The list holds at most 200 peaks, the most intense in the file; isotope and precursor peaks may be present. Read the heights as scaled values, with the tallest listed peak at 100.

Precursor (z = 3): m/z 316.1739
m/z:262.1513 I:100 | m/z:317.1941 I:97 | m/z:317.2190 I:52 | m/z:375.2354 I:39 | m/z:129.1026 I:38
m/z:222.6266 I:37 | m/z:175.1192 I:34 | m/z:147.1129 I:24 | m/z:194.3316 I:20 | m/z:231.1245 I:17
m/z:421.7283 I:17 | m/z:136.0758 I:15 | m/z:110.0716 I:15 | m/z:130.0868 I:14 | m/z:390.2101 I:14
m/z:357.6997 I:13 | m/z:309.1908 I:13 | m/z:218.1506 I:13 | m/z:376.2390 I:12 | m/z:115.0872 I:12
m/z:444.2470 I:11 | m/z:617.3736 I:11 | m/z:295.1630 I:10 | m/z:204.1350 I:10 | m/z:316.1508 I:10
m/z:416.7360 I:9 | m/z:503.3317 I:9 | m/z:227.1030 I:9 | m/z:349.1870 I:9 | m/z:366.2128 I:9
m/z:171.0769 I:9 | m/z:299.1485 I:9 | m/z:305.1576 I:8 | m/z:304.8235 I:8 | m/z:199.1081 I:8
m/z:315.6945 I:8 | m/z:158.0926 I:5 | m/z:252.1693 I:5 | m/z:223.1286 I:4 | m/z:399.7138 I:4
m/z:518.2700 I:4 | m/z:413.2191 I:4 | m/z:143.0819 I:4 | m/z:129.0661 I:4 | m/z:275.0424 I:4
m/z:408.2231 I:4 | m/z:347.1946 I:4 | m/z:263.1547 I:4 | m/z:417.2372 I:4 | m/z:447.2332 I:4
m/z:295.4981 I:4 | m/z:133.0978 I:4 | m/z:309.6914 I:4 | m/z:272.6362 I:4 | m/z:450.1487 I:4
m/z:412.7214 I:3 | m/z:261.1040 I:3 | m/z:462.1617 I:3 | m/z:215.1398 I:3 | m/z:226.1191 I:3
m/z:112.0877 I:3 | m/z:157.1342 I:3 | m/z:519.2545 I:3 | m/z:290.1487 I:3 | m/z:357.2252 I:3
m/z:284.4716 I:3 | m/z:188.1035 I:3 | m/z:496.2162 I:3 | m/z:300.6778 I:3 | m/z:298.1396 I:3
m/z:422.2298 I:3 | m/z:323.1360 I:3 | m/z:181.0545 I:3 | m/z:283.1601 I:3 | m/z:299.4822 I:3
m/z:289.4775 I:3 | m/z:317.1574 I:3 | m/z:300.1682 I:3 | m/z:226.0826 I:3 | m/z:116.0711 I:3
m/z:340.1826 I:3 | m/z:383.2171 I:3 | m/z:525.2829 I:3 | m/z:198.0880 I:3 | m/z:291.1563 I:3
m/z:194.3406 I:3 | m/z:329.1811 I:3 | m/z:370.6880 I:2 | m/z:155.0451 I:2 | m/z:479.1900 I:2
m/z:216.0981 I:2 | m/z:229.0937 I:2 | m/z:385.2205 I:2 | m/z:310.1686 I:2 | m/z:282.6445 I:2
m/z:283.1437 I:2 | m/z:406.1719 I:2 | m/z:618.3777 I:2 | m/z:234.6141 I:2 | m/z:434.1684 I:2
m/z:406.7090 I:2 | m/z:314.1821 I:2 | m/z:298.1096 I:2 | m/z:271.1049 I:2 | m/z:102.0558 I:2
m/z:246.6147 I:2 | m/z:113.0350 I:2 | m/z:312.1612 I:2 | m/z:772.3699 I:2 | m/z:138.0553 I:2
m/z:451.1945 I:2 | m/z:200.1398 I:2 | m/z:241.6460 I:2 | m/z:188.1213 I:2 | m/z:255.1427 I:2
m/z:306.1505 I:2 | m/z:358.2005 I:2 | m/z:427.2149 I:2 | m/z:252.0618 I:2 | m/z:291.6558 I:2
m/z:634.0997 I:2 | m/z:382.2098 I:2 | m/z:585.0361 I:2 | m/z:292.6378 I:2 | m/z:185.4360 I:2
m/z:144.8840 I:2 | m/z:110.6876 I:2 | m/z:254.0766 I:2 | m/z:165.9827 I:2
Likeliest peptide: NTNNKISR (prob. 99%)
Theoretical neutral mass: 945.4992 Da
Precursor error: +0.7 ppm
Matched intensity: 30%
Bond coverage: 7 of 7
Protein: Plasma protease C1 inhibitor (SERPING1, P05155)
Protein's organism: Homo sapiens
Neutral mass: 945.500 Da
Residues the ladder does not order: none
Peak identities: imm R-NH3 (112.0877), y1-NH3 (158.0926), y1 (175.1192), a2 (188.1035), y3^2+ (188.1213), b2-H2O (198.0880), b2 (216.0981), y4^2+ (252.1693), y2 (262.1513), y2 iso1 (263.1547), y5-NH3^2+ (300.6778), y5^2+ (309.1908), y5^2+ iso1 (309.6914), prec-H2O^3+ (310.1686), y3-H2O (357.2252), y6-NH3^2+ (357.6997), y6-NH3^2+ iso1 (358.2005), y6^2+ (366.2128), y3 (375.2354), y3 iso1 (376.2390), y7-NH3^2+ (408.2231), y7^2+ (416.7360), y7^2+ iso1 (417.2372), y4 (503.3317), y5 (617.3736), y5 iso1 (618.3777)

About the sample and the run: organism=Homo sapiens. Sample details: material: blood plasma; clinical group: obesity; extract: undepleted plasma digest. Enzymatic digestion was performed using trypsin. Fragmented using HCD.